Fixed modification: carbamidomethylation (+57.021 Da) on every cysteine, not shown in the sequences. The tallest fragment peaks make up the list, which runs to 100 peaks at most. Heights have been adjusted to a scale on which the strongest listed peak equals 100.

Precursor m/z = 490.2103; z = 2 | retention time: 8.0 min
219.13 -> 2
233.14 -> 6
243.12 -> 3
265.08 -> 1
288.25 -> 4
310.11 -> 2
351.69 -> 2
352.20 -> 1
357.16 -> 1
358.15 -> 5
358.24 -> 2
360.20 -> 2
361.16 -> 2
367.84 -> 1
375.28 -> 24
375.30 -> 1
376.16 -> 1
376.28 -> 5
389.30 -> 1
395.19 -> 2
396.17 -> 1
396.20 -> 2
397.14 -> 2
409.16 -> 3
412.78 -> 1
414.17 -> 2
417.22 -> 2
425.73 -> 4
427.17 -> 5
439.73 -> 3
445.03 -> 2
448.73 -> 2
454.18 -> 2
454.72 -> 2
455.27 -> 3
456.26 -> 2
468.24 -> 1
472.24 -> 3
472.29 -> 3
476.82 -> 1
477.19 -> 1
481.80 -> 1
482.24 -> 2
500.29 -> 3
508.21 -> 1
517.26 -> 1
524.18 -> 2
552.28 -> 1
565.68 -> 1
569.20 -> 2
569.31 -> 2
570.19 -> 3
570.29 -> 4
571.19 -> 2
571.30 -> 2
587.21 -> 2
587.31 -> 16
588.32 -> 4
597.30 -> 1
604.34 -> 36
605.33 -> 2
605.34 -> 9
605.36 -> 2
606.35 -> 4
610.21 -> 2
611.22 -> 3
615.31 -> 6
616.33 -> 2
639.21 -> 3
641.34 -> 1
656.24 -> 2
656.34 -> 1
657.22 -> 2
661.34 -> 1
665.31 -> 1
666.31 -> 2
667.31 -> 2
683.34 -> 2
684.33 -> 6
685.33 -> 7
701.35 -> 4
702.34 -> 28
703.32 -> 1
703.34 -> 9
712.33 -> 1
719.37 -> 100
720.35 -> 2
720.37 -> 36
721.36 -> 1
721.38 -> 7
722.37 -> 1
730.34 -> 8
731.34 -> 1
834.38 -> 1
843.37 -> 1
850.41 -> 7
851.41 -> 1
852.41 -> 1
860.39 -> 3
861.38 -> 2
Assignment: EMDNDSLR (99%)
Modified residues: none; Chemical formula: C37H62N12O17S; Monoisotopic mass: 978.4077 Da; Error: -1.6 ppm; Share of listed intensity explained: 49%; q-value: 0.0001; Protein match: Protein MON2 (MON2, P48563); Stretches of unproven order: N4-D5, L7-R8
Assignments: y2 288.25 | y3 375.28 | y5 604.34 | y6 719.37 | y7 850.41 | y7 2+ 425.73 | y5-NH3 587.31 | y6-H2O 701.35 | y6-NH3 702.34 | b2-H2O 243.12 | a2 233.14 | y6-NH3 iso1 703.32 | y6 iso1 720.35 | y7 iso1 851.41

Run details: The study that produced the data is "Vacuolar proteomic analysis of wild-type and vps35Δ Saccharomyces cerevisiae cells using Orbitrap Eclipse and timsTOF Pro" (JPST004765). The specimen is from Saccharomyces cerevisiae. Conditions of this sample: strain: BY4741; material: isolated vacuoles; genotype: vps35 deletion; time: stationary phase. Digestion of the proteins employed trypsin. Fragment tolerance: 0.5 m/z.